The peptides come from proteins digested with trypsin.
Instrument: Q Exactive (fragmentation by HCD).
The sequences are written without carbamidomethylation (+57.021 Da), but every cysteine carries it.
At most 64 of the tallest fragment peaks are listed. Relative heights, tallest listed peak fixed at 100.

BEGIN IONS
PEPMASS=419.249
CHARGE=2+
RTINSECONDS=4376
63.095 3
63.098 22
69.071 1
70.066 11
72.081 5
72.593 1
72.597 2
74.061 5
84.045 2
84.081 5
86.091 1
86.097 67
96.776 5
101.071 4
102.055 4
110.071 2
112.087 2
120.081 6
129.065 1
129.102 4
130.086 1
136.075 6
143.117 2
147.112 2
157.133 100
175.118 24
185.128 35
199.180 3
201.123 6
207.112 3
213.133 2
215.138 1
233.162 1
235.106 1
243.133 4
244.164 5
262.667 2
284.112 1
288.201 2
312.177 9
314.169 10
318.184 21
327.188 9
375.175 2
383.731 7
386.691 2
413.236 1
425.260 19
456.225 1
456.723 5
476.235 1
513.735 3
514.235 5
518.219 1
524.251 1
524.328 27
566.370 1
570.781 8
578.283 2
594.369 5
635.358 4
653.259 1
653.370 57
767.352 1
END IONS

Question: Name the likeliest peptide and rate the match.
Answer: AIEVIHR
Assignment confidence: 99%

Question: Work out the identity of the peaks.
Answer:
ion	m/z
y1	175.118
y2	312.177
y3	425.260
y4	524.328
y4^2	262.667
y5	653.370
y5^2	327.188
y6^2	383.731
b2	185.128
b3	314.169
b4	413.236
y5-H2O	635.358
y5-H2O^2	318.184
a2	157.133
internal IE-CO	215.138
internal IE	243.133
imm(V)	72.081
imm(E-H2O)	84.045
imm(L/I)	86.097
imm(E)	102.055
imm(H)	110.071
imm(R-NH3)	112.087

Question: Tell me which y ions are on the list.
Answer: y1, y2, y3, y4, y5 and y6.

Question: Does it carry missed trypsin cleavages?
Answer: No, none.

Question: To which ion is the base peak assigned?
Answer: m/z 157.133 = a2; the first 2 residues (AI), charge 1+, minus CO.

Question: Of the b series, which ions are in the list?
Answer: b2, b3 and b4.